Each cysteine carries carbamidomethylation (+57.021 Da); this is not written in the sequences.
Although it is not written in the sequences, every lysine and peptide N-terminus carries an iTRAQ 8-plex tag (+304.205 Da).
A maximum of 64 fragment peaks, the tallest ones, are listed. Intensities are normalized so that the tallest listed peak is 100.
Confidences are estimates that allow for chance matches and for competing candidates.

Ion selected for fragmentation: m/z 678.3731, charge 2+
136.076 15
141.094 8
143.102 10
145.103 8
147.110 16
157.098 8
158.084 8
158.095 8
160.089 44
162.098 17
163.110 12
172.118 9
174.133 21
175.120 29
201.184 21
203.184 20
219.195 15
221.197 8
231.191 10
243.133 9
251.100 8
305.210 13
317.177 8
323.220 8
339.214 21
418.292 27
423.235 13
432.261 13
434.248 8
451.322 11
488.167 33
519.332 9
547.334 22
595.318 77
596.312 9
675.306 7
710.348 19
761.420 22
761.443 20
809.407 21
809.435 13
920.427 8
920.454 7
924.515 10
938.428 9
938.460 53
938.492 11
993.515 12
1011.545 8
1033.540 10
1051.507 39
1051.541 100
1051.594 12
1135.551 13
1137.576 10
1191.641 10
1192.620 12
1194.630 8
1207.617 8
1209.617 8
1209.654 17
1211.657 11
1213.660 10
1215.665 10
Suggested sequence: LEVDYSIGR (high)
PTMs: only the fixed ones
Theoretical neutral mass: 1354.7399 Da
Matched intensity: 32%
Cleavages seen: 7 of 8
From protein: COP9 signalosome complex subunit 7a (Cops7a, Q9CZ04)
Taxon: Mus musculus
Precursor neutral mass: 1354.732 Da
Residues whose order the peaks leave open: I7-G8
Marked peaks:
m/z 175.120: y1 +R
m/z 432.261: y4 +SIG
m/z 595.318: y5 +Y
m/z 710.348: y6 +D
m/z 809.407: y7 +V
m/z 938.460: y8 +E
m/z 418.292: b1 +L
m/z 547.334: b2 +E
m/z 761.443: b4 +VD
m/z 924.515: b5 +Y
m/z 1011.545: b6 +S
m/z 158.095: y1-NH3
m/z 920.454: y8-H2O
m/z 993.515: b6-H2O
m/z 136.076: imm. Y

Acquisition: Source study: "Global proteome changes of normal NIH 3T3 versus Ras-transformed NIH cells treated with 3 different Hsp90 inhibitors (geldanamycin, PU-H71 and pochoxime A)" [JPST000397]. The sample was obtained from Mus musculus. The sample: material: cultured fibroblast cells; time: 24 h treatment; medium: DMEM with 10% fetal bovine serum; mixed in run: normal NIH-3T3 and Ras-transformed NIH-3T3 cells treated with vehicle (DMSO), geldanamycin, PU-H71 or pochoxime A. Proteolysis was carried out with trypsin. MS used: TripleTOF 5600.